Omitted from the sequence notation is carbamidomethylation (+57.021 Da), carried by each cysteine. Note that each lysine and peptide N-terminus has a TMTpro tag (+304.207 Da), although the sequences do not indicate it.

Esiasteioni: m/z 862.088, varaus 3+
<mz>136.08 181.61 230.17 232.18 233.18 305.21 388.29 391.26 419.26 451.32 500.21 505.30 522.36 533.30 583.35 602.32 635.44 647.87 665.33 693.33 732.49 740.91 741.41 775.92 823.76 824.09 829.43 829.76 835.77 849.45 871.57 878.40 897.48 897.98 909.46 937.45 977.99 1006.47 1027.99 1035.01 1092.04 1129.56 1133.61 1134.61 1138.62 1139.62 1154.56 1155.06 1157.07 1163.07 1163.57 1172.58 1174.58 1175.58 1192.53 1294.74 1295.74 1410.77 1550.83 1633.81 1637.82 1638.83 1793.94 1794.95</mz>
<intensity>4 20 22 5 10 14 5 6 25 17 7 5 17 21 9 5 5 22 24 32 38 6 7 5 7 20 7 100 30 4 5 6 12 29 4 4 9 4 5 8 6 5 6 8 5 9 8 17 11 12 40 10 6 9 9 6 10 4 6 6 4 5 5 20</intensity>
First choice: NNCPFS[Phospho]ADENYRPLAK
Estimated confidence: 0.99
Close rivals: none found
Mods: phosphorylation on S6 | Matched intensity: 39% | Backbone bonds with an ion: 11 of 15 | Source protein: Pericentriolar material 1 protein (PCM1, Q15154) | Location: 955-970 | Measured neutral mass: 2583.242 Da
Annotated peaks:
| m/z | ion |
|---|---|
| 136.08 | Imm-Y |
| 305.21 | cleaved tag |
| 391.26 | a1 |
| 419.26 | b1 |
| 451.32 | y1 |
| 505.30 | a2 |
| 522.36 | y2 |
| 533.30 | b2 |
| 583.35 | y7(2+) |
| 635.44 | y3 |
| 647.87 | y8(2+) |
| 665.33 | a3 |
| 693.33 | b3 |
| 732.49 | y4 |
| 740.91 | y10(2+) |
| 741.41 | y10(2+)+i |
| 829.43 | precursor-98(3+) |
| 871.57 | y5-17 |
| 897.48 | y13-98(2+) |
| 909.46 | a5 |
| 937.45 | b5 |
| 1006.47 | b6-98 |
| 1192.53 | b8-98 |
| 1294.74 | y8 |
| 1295.74 | y8+i |
| 1793.94 | y13-98 |

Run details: Sample organism: Homo sapiens. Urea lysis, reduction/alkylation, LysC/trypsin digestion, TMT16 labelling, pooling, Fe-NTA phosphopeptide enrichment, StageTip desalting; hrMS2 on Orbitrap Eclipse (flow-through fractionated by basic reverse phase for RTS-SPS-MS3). Sample details: strain: RPE1; material: cells; tmt mix: wild type and Cdh1 mutant, barasertib and untreated. Proteins were subjected to digestion with trypsin. MS2 spectra: HCD, acquired on Orbitrap Eclipse.